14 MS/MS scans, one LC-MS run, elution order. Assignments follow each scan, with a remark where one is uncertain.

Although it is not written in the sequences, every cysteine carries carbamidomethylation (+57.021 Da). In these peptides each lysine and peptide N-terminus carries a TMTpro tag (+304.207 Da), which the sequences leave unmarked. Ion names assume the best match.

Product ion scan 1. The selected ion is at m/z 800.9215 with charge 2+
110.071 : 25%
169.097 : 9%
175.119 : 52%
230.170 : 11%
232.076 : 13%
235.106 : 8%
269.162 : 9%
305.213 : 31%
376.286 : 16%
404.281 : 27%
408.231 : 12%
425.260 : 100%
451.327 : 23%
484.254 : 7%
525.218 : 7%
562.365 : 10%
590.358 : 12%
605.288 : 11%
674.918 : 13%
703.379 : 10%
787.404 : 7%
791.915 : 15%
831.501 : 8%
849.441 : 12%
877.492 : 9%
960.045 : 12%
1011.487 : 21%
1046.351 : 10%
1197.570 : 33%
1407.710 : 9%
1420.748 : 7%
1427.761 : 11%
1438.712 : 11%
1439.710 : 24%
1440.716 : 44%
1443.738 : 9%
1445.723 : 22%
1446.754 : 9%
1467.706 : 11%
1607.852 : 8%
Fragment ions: y1 +R at 175.119, y3 +HL at 425.260, y8 at 1011.487, y9 +W at 1197.570, b1 +V at 404.281, b2 +W at 590.358, y3-NH3 at 408.231, a1 at 376.286, a2 at 562.365, precursor-H2O 2+ at 791.915, immonium H at 110.071, whole tag at 305.213
Candidates, best first:
- VWVNEEDHLR [tentative, 40%]
- other [tentative, 60%]
Neutral mass: 1599.828 Da

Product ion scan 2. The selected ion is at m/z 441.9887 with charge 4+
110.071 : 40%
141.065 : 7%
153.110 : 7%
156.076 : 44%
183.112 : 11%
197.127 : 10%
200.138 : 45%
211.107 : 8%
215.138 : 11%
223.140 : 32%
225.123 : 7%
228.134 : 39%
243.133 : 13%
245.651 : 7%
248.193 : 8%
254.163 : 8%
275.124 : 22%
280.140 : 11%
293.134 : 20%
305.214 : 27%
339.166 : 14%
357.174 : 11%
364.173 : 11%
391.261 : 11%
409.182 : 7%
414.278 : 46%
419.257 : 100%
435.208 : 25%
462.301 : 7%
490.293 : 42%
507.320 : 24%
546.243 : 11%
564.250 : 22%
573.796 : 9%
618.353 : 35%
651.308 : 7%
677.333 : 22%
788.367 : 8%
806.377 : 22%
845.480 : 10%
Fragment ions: y1 +H at 156.076, y2 +H at 293.134, y3 +A at 364.173, y4 +A at 435.208, y5 +E at 564.250, y6 +L at 677.333, y6 2+ at 339.166, y7 +E at 806.377, y10 2+ +LNI at 573.796, b1 +N at 419.257, b2 +A at 490.293, b3 +Q at 618.353, b5 +LN at 845.480, y2-H2O at 275.124, y5-H2O at 546.243, y7-H2O at 788.367, a1 at 391.261, a2 at 462.301, int. LN-CO at 200.138, int. IE-CO at 215.138, int. IE-H2O at 225.123, int. LN at 228.134, int. IE at 243.133, int. AAH at 280.140, int. NIE at 357.174, int. EAAH at 409.182, immonium H at 110.071, whole tag at 305.214
Candidates, best first:
- NAQLNIELEAAHH selected as M+1 [confident, 99%]
Chemical formula: C70[13C]7H123N21[15N]2O24; Neutral mass: 1763.926 Da (M+1 peak); Stretches of unproven order: L4-N5

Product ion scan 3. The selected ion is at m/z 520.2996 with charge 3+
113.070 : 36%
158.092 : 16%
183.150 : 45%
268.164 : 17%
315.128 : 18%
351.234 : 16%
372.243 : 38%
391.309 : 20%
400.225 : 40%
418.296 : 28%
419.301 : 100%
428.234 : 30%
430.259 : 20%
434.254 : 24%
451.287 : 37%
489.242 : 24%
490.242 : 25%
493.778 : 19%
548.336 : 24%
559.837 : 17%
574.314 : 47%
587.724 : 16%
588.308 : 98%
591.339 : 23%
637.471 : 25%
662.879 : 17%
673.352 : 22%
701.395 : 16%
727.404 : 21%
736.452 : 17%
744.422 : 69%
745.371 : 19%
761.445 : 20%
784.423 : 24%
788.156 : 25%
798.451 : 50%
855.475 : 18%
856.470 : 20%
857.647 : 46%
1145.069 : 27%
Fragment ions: y4 at 489.242, y5 +V at 588.308, y6 +L at 701.395, y7 +P at 798.451, y8 +G at 855.475, y8 2+ at 428.234, b1 +E at 434.254, y1-NH3 at 158.092, b8-NH3 2+ at 591.339, int. LGP at 268.164, int. EQG at 315.128
Candidates, best first:
- ERLGPLVEQGR selected as M+1 [fairly confident, 90%]
Chemical formula: C61[13C]7H117N19[15N]2O20; Neutral mass: 1557.877 Da (M+1 peak); Stretches of unproven order: R2-L3, E8-R11

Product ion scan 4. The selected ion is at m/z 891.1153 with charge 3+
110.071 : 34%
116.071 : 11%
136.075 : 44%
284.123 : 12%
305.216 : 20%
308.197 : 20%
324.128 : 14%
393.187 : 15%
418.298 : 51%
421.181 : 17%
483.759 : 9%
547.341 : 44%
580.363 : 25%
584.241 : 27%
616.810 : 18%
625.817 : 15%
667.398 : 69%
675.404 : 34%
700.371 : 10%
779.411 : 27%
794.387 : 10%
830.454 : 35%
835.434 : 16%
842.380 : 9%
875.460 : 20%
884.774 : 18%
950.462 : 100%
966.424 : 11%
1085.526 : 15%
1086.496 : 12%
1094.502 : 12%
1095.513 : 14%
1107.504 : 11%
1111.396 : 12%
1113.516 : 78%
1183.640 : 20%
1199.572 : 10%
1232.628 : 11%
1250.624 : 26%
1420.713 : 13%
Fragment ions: y2 +EK at 580.363, y3 +S at 667.398, y4 +Y at 830.454, y8 at 1250.624, y8 2+ at 625.817, y11 2+ +PPL at 779.411, b1 +I at 418.298, b2 +E at 547.341, b3 +Q at 675.404, b4 +C at 835.434, b5 +D at 950.462, b6 +Y at 1113.516, b9 +PPL at 1420.713, y8-H2O at 1232.628, y8-H2O 2+ at 616.810, b6-H2O at 1095.513, a6 at 1085.526, precursor-H2O 3+ at 884.774, int. PGE at 284.123, int. PPL at 308.197, int. GEH at 324.128, int. PGEH at 421.181, immonium H at 110.071, immonium Y at 136.075, whole tag at 305.216
Candidates, best first:
- IEQCDYPPLPGEHYSEK selected as M+1 [confident, 99%]
Chemical formula: C107[13C]14H182N24[15N]4O37S; Neutral mass: 2670.324 Da (M+1 peak); Stretches of unproven order: P7-L9, P10-H13, E16-K17

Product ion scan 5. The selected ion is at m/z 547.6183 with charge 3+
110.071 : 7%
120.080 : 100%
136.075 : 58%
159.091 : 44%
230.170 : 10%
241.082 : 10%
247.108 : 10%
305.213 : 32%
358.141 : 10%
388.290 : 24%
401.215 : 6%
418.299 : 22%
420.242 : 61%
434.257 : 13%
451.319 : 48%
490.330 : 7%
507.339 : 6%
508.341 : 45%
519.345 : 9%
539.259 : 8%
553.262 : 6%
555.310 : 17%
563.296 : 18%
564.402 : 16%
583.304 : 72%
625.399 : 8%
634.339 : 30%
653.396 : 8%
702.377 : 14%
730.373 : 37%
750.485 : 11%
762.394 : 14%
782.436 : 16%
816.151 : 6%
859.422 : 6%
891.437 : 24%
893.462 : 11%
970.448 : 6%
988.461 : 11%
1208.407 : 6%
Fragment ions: none made
Candidates, best first: unassigned
Neutral mass: 1639.833 Da

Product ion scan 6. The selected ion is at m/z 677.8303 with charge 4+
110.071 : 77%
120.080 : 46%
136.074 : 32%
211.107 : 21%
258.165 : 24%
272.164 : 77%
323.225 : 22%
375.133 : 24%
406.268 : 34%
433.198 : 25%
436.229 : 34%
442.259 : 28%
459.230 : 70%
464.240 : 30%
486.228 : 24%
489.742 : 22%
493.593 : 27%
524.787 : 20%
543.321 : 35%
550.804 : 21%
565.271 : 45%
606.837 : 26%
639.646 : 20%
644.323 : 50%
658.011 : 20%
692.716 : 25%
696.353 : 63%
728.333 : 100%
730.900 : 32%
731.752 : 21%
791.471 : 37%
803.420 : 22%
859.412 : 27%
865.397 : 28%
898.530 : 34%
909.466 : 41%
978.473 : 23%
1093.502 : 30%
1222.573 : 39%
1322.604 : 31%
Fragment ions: y3 +NFR at 436.229, y4 +E at 565.271, y5 +Y at 728.333, y6 +H at 865.397, y6 2+ at 433.198, y7 +L at 978.473, y7 2+ at 489.742, y8 +D at 1093.502, y10 +TQ at 1322.604, b1 +T at 406.268, b2 +H at 543.321, b2 2+ at 272.164, b5 2+ +MQD at 459.230, b8 2+ +LQE at 644.323, int. MQD at 375.133, immonium H at 110.071, immonium F at 120.080, immonium Y at 136.074
Candidates, best first:
- THMQDLQEVTQDLHYENFR [confident, 99%]
Chemical formula: C111[13C]7H179N31[15N]2O38S; Precursor mass error: -2.4 ppm; Neutral mass: 2707.292 Da; Stretches of unproven order: M3-D5, L6-E8, T10-Q11, N17-R19

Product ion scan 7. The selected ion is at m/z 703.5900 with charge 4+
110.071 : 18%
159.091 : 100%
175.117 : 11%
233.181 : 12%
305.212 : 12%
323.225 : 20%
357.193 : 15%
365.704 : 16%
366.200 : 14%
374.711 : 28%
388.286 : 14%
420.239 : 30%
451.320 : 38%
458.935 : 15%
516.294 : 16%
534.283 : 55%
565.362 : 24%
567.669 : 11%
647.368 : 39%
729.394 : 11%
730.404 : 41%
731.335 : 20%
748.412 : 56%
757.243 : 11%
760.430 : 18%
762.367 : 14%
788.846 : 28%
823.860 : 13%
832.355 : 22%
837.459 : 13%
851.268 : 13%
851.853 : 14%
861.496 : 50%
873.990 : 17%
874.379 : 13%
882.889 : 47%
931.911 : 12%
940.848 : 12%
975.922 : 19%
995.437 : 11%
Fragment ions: y1 +K at 451.320, y2 +N at 565.362, y10 2+ at 731.335, y11 2+ +D at 788.846, y12 2+ +S at 832.355, y13 2+ +T at 882.889, y14 2+ +W at 975.922, b1 +D at 420.239, b2 +N at 534.283, b3 +L at 647.368, b4 +T at 748.412, b5 +L at 861.496, y12-NH3 2+ at 823.860, y13-NH3 2+ at 874.379, b4-H2O at 730.404, immonium W at 159.091, whole tag at 305.212
Candidates, best first:
- DNLTLWTSDMQGDGEEQNK, carrying a sodium ion in place of a proton (+21.982 Da) at an undetermined site [fairly confident, 90%]
Neutral mass: 2810.331 Da

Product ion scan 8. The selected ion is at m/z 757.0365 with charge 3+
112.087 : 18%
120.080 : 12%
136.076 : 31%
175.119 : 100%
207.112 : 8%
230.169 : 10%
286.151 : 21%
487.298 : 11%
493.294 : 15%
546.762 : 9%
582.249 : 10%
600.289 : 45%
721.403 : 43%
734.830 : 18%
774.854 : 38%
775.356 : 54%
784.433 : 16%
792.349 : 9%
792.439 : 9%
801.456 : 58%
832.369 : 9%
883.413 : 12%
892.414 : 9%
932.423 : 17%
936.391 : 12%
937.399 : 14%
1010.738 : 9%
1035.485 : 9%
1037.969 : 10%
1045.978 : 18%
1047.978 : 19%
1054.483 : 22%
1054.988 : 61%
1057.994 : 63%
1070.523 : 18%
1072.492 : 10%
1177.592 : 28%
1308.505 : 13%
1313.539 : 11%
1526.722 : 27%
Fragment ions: y1 +R at 175.119, y4 +LAQ at 487.298, y7 +NIS at 801.456, y10 +NFD at 1177.592, y13 2+ +AYD(na) at 774.854, y14 2+ +D at 832.369, y16 2+ +SI at 932.423, b2 +TS at 493.294, b4 +ID at 721.403, b5 +A at 792.439, y2-NH3 at 286.151, y7-NH3 at 784.433, immonium R-NH3 at 112.087, immonium F at 120.080, immonium Y at 136.076, y13 2+ isotope at 775.356
Candidates, best first:
- TSIDAYDNFDNISLAQR + a sodium ion in place of a proton (+21.982 Da) (site open) [fairly confident, 90%]
Neutral mass: 2268.088 Da

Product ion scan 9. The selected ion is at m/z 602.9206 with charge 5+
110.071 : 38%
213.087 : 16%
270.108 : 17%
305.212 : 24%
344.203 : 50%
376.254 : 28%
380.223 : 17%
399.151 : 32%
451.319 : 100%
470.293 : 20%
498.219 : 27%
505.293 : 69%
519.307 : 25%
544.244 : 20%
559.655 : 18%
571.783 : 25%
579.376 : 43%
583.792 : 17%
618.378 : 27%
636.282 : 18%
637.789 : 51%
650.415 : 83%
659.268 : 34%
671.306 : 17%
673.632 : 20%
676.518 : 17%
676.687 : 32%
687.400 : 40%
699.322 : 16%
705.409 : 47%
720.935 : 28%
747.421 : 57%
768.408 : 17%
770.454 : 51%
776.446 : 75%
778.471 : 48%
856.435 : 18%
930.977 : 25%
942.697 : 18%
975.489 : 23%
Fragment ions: y1 +K at 451.319, y2 +Q at 579.376, y3 +A at 650.415, y4 +Q at 778.471, y11 2+ at 768.408, b1 +A at 376.254, b2 +E at 505.293, b4 +VT at 705.409, b5 +A at 776.446, b4-H2O at 687.400, int. PD at 213.087, int. PDG at 270.108, int. PDGE at 399.151, int. PDGEV at 498.219, int. PSMEV at 544.244, int. PSMEVD at 659.268, whole tag at 305.212
Candidates, best first:
- AEVTAPDGEVSLPSMEVDVQAQK selected as M+2 [fairly confident, 90%]
Chemical formula: C117[13C]14H216N28[15N]4O45S; Neutral mass: 3009.567 Da (M+2 peak); Stretches of unproven order: V3-T4, P6-L12, P13-V19

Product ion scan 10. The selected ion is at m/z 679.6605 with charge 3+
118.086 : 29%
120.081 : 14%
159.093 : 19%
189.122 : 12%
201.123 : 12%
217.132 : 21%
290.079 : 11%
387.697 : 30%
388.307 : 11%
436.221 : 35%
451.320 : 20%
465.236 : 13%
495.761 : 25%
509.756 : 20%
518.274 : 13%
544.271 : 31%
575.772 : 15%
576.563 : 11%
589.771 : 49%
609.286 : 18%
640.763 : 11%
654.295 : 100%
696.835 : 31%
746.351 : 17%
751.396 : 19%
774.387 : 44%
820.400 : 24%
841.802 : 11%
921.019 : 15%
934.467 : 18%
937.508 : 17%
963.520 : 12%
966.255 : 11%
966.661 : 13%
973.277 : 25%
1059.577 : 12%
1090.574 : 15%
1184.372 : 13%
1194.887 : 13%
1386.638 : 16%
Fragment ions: y1 +V at 118.086, y2 +A at 189.122, b4 at 774.387, b4 2+ at 387.697, b5 2+ +P at 436.221, b6 2+ +F at 509.756, b7 2+ +C at 589.771, b8 2+ +E at 654.295, b10 2+ +IA at 746.351, int. CE at 290.079, immonium F at 120.081
Candidates, best first:
- HSMNPFCEIAVEEAV [confident, 99%]
Chemical formula: C82[13C]7H138N20[15N]2O28S2; Precursor mass error: -3.5 ppm; Neutral mass: 2035.960 Da; Stretches of unproven order: H1-N4, I9-A10, V11-E13

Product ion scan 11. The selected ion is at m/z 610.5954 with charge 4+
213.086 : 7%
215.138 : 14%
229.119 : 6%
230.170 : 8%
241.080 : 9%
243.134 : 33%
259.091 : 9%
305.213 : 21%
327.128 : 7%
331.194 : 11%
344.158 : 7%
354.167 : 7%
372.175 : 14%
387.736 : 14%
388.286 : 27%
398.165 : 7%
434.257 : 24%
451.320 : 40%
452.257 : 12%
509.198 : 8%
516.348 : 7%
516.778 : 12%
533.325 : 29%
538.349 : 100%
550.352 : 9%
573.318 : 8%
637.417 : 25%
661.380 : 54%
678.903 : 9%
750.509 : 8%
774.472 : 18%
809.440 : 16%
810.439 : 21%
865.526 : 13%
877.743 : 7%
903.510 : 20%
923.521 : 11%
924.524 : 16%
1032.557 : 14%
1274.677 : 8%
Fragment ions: y1 +K at 451.320, y2 +S at 538.349, y3 +V at 637.417, y4 +L at 750.509, y5 +D at 865.526, b1 +E at 434.257, b2 +V at 533.325, b3 +Q at 661.380, b4 +L at 774.472, b5 +E at 903.510, b6 +E at 1032.557, b8 +LE at 1274.677, int. LE-CO at 215.138, int. DL at 229.119, int. EE-H2O at 241.080, int. LE at 243.134, int. EE at 259.091, int. LEE-H2O at 354.167, int. LEE at 372.175, whole tag at 305.213
Candidates, best first:
- EVQLEELEAARDLVSK selected as M+2 [fairly confident, 90%]
Chemical formula: C94[13C]14H183N23[15N]4O35; Neutral mass: 2438.352 Da (M+2 peak); Stretches of unproven order: L7-E8, A9-R11

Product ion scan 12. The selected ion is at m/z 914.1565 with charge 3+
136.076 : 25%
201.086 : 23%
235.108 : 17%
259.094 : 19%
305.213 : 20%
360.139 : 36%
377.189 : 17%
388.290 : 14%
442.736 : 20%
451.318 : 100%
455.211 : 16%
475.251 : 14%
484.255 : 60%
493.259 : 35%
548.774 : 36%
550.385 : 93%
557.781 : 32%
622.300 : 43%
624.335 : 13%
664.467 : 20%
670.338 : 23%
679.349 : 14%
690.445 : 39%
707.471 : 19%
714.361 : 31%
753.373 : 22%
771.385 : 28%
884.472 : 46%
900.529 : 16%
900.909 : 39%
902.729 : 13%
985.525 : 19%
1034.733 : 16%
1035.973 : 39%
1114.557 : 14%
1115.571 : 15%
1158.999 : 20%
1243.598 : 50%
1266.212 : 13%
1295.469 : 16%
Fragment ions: y1 +K at 451.318, y2 +V at 550.385, b3 +DSY at 670.338, b4 +T at 771.385, b5 +L at 884.472, b6 +T at 985.525, b7 +E at 1114.557, b8 +E at 1243.598, b4-H2O at 753.373, int. TEE at 360.139, immonium Y at 136.076, whole tag at 305.213
Candidates, best first:
- DSYTLTEELAEYAEIRVK selected as M+2 [fairly confident, 90%]
Chemical formula: C110[13C]14H198N24[15N]4O40; Neutral mass: 2739.448 Da (M+2 peak); Stretches of unproven order: D1-Y3, L9-R16

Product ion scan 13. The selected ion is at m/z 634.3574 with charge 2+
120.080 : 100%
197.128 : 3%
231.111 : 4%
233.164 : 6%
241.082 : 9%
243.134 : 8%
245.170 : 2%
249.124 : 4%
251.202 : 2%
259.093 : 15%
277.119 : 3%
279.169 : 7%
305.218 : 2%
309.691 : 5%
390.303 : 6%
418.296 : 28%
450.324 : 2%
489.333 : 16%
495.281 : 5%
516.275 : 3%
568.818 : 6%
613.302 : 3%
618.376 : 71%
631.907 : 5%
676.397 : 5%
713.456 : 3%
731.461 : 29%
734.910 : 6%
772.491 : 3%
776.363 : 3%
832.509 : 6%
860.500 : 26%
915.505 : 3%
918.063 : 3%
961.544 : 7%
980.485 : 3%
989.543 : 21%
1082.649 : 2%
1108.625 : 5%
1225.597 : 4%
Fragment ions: y2 +FI at 279.169, b1 +L at 418.296, b2 +A at 489.333, b3 +E at 618.376, b4 +L at 731.461, b5 +E at 860.500, b6 +E at 989.543, a1 at 390.303, a5 at 832.509, a6 at 961.544, int. EE-H2O at 241.082, int. EL at 243.134, int. EF-CO at 249.124, int. EE at 259.093, int. EF at 277.119, immonium F at 120.080
Candidates, best first:
- LAELEEFI [confident, 99%]
Chemical formula: C53[13C]7H95N9[15N]2O18; Precursor mass error: -2.3 ppm; Neutral mass: 1266.700 Da; Stretches of unproven order: F7-I8

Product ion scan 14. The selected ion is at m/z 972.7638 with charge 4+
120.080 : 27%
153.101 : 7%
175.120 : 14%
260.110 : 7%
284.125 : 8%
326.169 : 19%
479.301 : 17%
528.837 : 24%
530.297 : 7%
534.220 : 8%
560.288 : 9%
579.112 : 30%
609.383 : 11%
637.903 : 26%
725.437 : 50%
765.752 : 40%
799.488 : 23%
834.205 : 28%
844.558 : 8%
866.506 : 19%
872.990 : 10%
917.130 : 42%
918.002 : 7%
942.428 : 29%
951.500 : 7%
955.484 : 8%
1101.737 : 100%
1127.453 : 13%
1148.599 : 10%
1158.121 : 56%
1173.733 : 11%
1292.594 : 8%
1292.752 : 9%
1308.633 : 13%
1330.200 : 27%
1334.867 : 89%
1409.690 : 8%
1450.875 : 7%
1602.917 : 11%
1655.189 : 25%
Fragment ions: y1 +R at 175.120, y10 at 1148.599, y11 +C at 1308.633, b3 2+ +GKY at 479.301, b4 2+ +V at 528.837, b7 2+ +VFF at 725.437, b14-H2O 2+ at 1158.121, int. PLD at 326.169, immonium F at 120.080
Candidates, best first:
- GKYVVFFFYPLDFTFVCPTEIIAFSDR selected as M+1 [tentative, 60%]
- other [tentative, 40%]
Neutral mass: 3887.026 Da (M+1 peak)

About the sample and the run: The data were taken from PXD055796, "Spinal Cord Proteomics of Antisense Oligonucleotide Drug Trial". The sample comes from Homo sapiens. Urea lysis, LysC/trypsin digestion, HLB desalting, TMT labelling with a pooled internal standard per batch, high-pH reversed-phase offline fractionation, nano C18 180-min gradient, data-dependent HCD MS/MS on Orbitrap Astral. The sample: run type: fraction series; material: spinal cord tissue; extract: high-pH reversed-phase peptide fraction; fraction: 60. The peptides come from proteins digested with trypsin. The peptide ions were fragmented by HCD; the mass spectrometer was Orbitrap Astral.